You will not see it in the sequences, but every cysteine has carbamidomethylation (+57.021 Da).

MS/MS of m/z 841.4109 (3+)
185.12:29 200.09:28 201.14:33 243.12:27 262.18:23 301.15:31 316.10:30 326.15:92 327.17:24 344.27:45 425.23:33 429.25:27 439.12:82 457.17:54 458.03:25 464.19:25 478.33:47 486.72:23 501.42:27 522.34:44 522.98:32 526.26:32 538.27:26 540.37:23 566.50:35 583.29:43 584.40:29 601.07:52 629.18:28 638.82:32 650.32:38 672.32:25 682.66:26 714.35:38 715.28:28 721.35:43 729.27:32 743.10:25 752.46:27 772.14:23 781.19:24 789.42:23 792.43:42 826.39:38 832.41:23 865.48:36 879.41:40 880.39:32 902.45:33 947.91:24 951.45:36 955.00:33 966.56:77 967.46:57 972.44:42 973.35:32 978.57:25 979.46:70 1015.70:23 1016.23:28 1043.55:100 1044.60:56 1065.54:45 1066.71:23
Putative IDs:
1) VHTVEDYQAIVDAEWNILYDK selected as M+1: strong
Modifications: none | Molecular formula: C115H169N27O37 | Protein: T-complex protein 1 subunit eta (Cct7, P80313) | Protein positions: 257-277 | Taxon: Mus musculus | Neutral mass: 2521.211 Da (M+1 peak)
Fragment annotation:
- 262.18: y2+
- 425.23: y3+
- 486.72: b8++
- 522.34: b9++
- 538.27: y4+
- 566.50: b5+
- 721.35: b13++
- 879.41: b15++
- 951.45: y7+
- 972.44: b8+
- 973.35: b8+ iso1
- 978.57: y16++
- 1043.55: b9+
- 1044.60: b9+ iso1

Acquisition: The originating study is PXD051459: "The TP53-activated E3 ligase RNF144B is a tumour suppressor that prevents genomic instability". The sample material stems from Mus musculus. Sample conditions: material: oncogene-expressing (E1A, HRas G12V) mouse embryonic fibroblasts; genotype: control shRNA (Renilla); medium: DMEM with 10% FBS. The protease used was trypsin. Fragmentation by HCD; spectra measured on Orbitrap Eclipse. Fragment masses are of low resolution, good to about 0.5 m/z.